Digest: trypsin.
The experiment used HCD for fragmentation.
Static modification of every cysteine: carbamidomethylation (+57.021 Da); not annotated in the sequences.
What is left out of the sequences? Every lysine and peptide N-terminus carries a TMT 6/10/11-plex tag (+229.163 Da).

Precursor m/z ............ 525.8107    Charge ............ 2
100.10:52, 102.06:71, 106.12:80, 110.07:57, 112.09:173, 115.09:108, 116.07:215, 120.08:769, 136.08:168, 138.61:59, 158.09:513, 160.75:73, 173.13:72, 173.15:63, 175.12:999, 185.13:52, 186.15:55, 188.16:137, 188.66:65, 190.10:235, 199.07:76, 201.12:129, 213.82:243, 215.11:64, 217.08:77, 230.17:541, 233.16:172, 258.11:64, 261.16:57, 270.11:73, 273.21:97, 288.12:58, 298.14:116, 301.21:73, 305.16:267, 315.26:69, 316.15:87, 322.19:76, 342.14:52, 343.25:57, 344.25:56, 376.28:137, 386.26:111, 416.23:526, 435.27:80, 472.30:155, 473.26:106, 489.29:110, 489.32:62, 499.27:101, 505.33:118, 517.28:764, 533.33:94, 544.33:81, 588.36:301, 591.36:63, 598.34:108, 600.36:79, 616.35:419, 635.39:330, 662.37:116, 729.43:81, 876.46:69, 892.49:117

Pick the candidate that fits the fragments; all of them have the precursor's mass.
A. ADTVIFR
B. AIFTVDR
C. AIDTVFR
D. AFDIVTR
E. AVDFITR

A, namely ADTVIFR. Matched ions (b and y): 9 for A, 2 for B, 4 for C, 2 for D and 3 for E.

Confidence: high, 99%
Marked peaks: imm R-NH3 (112.09), imm F (120.08), y1-NH3 (158.09), int(TV-CO) (173.13), y1 (175.12), int(DT-H2O) (199.07), int(TV) (201.12), int(DT) (217.08), cleaved tag (230.17), int(IF-CO) (233.16), int(IF) (261.16), a1 (273.21), int(DTV-H2O) (298.14), b1 (301.21), y2-NH3 (305.16), int(DTV) (316.15), y2 (322.19), b2 (416.23), y3 (435.27), a3 (489.29), b3-H2O (499.27), b3 (517.28), a4 (588.36), b4-H2O (598.34), b4 (616.35), y5 (635.39), b5 (729.43)